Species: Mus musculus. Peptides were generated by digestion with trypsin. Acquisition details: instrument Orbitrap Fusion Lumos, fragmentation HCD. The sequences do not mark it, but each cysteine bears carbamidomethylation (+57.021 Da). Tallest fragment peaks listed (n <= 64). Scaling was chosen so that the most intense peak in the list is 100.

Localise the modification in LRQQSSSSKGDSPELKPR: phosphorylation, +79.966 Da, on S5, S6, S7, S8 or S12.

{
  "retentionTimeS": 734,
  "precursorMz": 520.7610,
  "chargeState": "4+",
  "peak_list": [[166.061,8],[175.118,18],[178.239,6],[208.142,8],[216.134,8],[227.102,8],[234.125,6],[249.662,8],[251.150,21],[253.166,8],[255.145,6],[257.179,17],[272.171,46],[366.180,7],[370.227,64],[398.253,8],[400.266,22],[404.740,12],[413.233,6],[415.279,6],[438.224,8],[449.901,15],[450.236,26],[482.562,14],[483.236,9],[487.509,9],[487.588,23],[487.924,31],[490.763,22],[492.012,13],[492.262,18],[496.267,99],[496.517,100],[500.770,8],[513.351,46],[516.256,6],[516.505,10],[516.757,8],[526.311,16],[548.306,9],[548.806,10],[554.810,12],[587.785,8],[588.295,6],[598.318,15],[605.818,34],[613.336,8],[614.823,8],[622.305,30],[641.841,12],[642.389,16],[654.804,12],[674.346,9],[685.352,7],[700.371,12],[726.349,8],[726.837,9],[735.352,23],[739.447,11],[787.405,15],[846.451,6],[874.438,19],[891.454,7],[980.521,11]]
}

The answer is S12, corresponding to LRQQSSSSKGDS(ph)PELKPR. The ions b11++ at 587.785 and b8+ at 874.438 fit S12 and not S8. The observation of b11++ at 587.785, b7+ at 787.405 and b8+ at 874.438 is consistent with S12 and inconsistent with S7. Compatible with b6+ at 700.371, b7+ at 787.405 and b8+ at 874.438: S12. Not compatible: S6.

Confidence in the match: confident
Assignments:
y1+: 175.118
internal SK: 216.134
internal PE: 227.102
b2-NH3+: 253.166
y2-NH3+: 255.145
y4++: 257.179
y2+: 272.171
y6++: 370.227
b3+: 398.253
y3+: 400.266
y7-H3PO4++: 404.740
y9-H3PO4++: 490.763
prec-H3PO4++++: 496.267
prec-H3PO4++++ 13C: 496.517
y4+: 513.351
prec-H2O++++: 516.256
prec-NH3++++: 516.505
prec-NH3++++ 13C: 516.757
b4+: 526.311
y10-H3PO4++: 554.810
b11++: 587.785
y11-H3PO4++: 598.318
b5+: 613.336
b12-H3PO4++: 622.305
y12-H3PO4++: 641.841
y5+: 642.389
y13-H3PO4++: 685.352
b6+: 700.371
b14-H3PO4++: 735.352
y6+: 739.447
b7+: 787.405
b8+: 874.438
y9-H3PO4+: 980.521